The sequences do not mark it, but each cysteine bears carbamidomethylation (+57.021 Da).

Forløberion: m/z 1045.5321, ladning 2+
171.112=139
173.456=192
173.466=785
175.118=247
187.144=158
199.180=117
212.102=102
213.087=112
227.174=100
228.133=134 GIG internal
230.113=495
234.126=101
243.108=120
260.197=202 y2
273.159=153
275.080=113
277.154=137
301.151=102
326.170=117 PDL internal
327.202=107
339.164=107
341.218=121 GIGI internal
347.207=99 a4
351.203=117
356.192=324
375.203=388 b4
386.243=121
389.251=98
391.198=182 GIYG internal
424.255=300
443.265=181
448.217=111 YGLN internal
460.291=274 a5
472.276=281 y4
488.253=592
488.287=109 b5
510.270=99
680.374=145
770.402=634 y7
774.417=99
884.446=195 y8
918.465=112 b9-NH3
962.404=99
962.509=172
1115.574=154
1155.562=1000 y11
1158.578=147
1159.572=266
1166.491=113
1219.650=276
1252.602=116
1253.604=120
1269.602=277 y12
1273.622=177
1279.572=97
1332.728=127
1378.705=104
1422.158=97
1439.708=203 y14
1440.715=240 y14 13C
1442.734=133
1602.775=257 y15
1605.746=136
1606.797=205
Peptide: FGIGIYGLNPSSNPNSPDLK [90%]
PTMs: none | Matched intensity: 38% | Backbone bonds with an ion: 9 of 19 | Precursor neutral mass: 2089.050 Da

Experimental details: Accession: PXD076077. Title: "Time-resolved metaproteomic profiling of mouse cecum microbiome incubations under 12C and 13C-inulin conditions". Mouse cecal microbial communities were incubated anaerobically in diluted medium with inulin, either unlabeled or uniformly 13C-labeled, to trace substrate assimilation into proteins by proteomic stable isotope probing. Samples were taken over a 24-hour time course (0–24 h) with biological replicates and analysed by label-free metaproteomics. The peptides come from proteins digested with trypsin. Tandem mass spectra were obtained on Orbitrap Fusion by means of HCD fragmentation.